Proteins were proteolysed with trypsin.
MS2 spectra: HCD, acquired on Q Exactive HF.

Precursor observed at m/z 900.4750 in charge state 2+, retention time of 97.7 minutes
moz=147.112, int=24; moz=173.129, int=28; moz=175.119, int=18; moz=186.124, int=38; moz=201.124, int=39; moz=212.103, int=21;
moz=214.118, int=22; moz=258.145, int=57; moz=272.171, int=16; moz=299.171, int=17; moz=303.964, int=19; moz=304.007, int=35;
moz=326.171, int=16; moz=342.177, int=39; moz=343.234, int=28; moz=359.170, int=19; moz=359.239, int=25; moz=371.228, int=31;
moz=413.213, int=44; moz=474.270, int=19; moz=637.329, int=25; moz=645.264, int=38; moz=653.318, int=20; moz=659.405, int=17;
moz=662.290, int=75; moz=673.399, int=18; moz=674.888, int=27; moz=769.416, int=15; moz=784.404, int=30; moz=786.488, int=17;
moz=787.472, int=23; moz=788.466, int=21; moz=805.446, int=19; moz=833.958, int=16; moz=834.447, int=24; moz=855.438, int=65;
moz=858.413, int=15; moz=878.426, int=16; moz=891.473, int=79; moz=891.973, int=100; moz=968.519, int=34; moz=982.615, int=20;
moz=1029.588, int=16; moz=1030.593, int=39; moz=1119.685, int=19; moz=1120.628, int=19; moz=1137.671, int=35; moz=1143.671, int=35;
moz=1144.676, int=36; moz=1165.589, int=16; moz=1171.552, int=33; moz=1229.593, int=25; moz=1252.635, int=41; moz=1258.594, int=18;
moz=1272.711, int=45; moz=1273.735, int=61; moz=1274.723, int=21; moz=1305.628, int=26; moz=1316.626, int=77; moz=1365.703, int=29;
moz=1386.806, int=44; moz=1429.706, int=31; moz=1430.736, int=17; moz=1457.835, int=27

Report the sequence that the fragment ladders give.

Precursor record: m/z 900.4750 | charge 2+ | neutral mass 1798.935 Da.

y ladder from the C-terminus, baseline water + proton = 19.018:
y1 175.119: +156.101 = R
y3 359.239: +184.120 = maybe A + L/I; order not shown
y4 474.270: +115.031 = D
y5 637.329: +163.059 = Y
y6 784.404: +147.075 = F
y7 855.438: +71.034 = A
y8 968.519: +113.081 = L/I
y10 1229.593: +261.074 = maybe C(+57.02) + T, or M(+15.99) + N; order not shown
y11 1316.626: +87.033 = S
y12 1429.706: +113.080 = L/I
Step from the last y ion to MH+: 370.24 = residues not identified by this step

b ladder (N-terminus first), start = proton (1.007):
b2 201.124: +200.117 = maybe L/I + S, or T + V; order not shown
b3 258.145: +57.021 = G
b4 371.228: +113.083 = L/I

Together the steps give [200.117 Da]GLLS[261.074 Da]LAFYD[184.120 Da]R, with each open stretch written as its mass. L stands for leucine or isoleucine, which have the same mass.

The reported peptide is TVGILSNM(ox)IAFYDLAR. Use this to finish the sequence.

- TV: calculated 200.116, observed 200.117
- NM(ox): calculated 261.078, observed 261.074
- LA: calculated 184.121, observed 184.120
Total: 1798.929 Da calculated, 1798.935 Da from the precursor.

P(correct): 0.99
Peak labels:
173.129 a2
175.119 y1
201.124 b2
258.145 b3
343.234 a4
359.239 y3
371.228 b4
474.270 y4
637.329 y5
784.404 y6
855.438 y7
891.473 precursor-H2O++
891.973 precursor-H2O++ 13C
968.519 y8
1229.593 y10
1252.635 y11-CH4SO
1316.626 y11
1429.706 y12
Probable second peptide in the scan: NVQALEIELQSQLALK (2+), giving y1 147.112, b2 214.118, b3 342.177, b4 413.213, y6 659.405, y9 1029.588